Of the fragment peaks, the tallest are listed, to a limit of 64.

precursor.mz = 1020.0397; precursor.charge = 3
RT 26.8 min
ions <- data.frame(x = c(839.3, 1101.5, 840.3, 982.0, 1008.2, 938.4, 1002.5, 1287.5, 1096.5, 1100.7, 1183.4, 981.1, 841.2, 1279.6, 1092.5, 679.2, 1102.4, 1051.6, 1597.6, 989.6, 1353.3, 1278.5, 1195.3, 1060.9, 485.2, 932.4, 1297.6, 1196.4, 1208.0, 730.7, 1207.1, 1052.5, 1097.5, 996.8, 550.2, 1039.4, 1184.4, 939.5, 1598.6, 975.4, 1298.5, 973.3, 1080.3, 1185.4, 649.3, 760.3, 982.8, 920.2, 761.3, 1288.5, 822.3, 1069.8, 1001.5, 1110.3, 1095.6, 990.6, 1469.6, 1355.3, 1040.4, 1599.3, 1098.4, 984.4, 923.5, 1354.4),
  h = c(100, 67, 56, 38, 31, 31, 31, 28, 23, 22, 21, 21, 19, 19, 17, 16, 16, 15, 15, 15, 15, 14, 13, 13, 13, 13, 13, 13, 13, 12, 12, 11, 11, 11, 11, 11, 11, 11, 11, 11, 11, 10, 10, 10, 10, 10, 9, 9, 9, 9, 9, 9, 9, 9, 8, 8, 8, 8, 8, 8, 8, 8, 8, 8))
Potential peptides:
1. VNDGVC(cam)DC(cam)C(cam)DGTDEYNSGTVC(cam)ENTC(cam)R via the M+1 peak - outside chance
2. VNDGVC(cam)DC(cam)C(cam)DGTDEYN(deam)SGTVC(cam)ENTC(cam)R - outside chance
Observed mass: 3057.097 Da (M+1 peak)
Matched peaks under the best match: 485.2 b(5), 550.2 y(4), 649.3 y(11)(2+), 679.2 y(5), 760.3 b(7), 822.3 y(6)-17, 839.3 y(6), 840.3 y(6) isotope, 920.2 b(8), 938.4 y(7), 939.5 y(7) isotope, 989.6 y(17)(2+), 1039.4 y(8), 1040.4 y(8) isotope, 1069.8 y(18)(2+), 1080.3 b(9), 1096.5 y(9), 1097.5 y(9) isotope, 1183.4 y(10), 1184.4 y(10) isotope, 1195.3 b(10), 1196.4 b(10) isotope, 1207.1 y(20)(2+), 1297.6 y(11), 1298.5 y(11) isotope, 1597.6 b(14), 1598.6 b(14) isotope

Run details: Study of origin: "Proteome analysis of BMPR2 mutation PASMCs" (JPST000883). The sample was prepared from Mus musculus. Sample details: material: pulmonary artery smooth muscle cells; treatment: hypoxia. Proteolytic enzyme: trypsin. Instrument for these spectra: Orbitrap Fusion ETD. Expect fragment mass errors of up to 0.5 m/z.